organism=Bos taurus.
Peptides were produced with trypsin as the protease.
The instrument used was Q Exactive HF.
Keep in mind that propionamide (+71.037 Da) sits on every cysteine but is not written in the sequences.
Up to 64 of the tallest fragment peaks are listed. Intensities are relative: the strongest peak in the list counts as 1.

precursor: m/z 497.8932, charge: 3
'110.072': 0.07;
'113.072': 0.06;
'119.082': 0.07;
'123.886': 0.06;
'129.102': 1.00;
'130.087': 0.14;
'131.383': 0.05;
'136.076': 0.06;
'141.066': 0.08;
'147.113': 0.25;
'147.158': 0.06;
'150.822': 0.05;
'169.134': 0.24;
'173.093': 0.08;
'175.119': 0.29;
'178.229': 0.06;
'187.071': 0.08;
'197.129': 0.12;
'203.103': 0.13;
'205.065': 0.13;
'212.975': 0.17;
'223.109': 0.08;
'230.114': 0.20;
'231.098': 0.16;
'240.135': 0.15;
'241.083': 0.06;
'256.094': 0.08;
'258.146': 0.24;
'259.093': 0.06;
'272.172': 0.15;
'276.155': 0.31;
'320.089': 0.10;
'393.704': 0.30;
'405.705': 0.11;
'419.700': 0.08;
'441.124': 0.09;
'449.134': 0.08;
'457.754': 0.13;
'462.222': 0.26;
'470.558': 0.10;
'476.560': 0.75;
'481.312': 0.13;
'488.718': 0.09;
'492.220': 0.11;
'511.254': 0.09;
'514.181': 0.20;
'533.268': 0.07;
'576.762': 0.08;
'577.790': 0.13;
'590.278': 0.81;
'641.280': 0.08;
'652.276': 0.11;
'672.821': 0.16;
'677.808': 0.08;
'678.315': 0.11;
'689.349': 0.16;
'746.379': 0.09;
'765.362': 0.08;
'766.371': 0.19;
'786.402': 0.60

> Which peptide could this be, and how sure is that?
#1 M(+15.99)GDEEKPVGAGEEK: 99%

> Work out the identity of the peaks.
147.11 y1 +K, 276.16 y2 +E, 203.10 y3++ +E, 462.22 y4 +G, 590.28 y6 +GA, 689.35 y7 +V, 786.40 y8 +P, 393.70 y8++, 457.75 y9++ +K, 672.82 y13++, 205.07 b2 +M(+15.99)G, 320.09 b3 +D, 449.13 b4 +E, 129.10 y1-H2O, 130.09 y1-NH3, 258.15 y2-H2O, 577.79 y11-H2O++, 141.07 b2-CH4SO, 256.09 b3-CH4SO, 514.18 b5-CH4SO, 476.56 precursor-CH4SO+++, 492.22 precursor-NH3+++, 169.13 int. PV-CO, 187.07 int. GE, 197.13 int. PV, 231.10 int. EE-CO, 241.08 int. EE-H2O, 259.09 int. EE, 511.25 int. PVGAGE

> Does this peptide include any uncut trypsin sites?
Zero missed sites.

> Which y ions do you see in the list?
y1, y2, y3, y4, y6, y7, y8, y9 and y13.

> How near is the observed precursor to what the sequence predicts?
The mass error is +1.3 ppm, as the calculated m/z is 497.8926.

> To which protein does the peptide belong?
Threonine--tRNA ligase 1, cytoplasmic (TARS1, Q3ZBV8), residues 13 to 26.